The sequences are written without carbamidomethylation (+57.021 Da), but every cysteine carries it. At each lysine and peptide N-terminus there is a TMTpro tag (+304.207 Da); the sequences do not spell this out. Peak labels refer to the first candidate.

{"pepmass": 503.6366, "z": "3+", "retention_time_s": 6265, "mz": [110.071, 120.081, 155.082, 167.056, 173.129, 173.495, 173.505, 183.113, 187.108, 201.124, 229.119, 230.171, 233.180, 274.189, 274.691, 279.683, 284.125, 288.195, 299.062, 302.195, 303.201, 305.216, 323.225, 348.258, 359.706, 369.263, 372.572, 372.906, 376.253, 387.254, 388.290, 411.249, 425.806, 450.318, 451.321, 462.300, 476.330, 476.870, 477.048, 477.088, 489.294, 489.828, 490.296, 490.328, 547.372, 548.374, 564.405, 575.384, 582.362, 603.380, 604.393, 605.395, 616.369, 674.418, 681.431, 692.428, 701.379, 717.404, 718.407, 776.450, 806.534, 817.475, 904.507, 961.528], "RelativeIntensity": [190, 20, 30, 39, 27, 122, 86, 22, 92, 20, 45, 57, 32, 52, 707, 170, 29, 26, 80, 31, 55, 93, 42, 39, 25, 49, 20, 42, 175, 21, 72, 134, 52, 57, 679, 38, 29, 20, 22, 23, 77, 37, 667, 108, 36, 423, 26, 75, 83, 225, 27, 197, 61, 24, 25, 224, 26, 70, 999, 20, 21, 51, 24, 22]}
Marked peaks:
* 155.082 = internal GP
* 187.108 = internal VS
* 201.124 = internal ID-CO
* 229.119 = internal ID
* 274.691 = y2²⁺
* 303.201 = y3²⁺
* 305.216 = cleaved tag
* 348.258 = a1
* 376.253 = b1
* 451.321 = y1
* 462.300 = a2
* 490.296 = b2
* 548.374 = y2
* 575.384 = a3
* 603.380 = b3
* 605.395 = y3
* 674.418 = y4-H2O
* 692.428 = y4
* 701.379 = b4-NH3
* 718.407 = b4
* 817.475 = b5
* 904.507 = b6
* 961.528 = b7
First choice: ANIDVSGPK [very strong]
Modifications: only the fixed ones
Chemical formula: C54[13C]14H115N13[15N]4O20
Calculated monoisotopic mass: 1507.8855 Da
Mass error: +1.6 ppm
Bonds covered: 8 of 8
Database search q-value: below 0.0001
Protein: AHNAK nucleoprotein (Ahnak, E9Q616)
Observed mass: 1507.888 Da
Residues the ladder does not order: none

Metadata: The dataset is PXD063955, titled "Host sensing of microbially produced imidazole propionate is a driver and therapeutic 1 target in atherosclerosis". The sample analysed here came from Mus musculus. Digestion enzyme: trypsin. For these measurements the instrument was Orbitrap Fusion and fragmentation was done by HCD.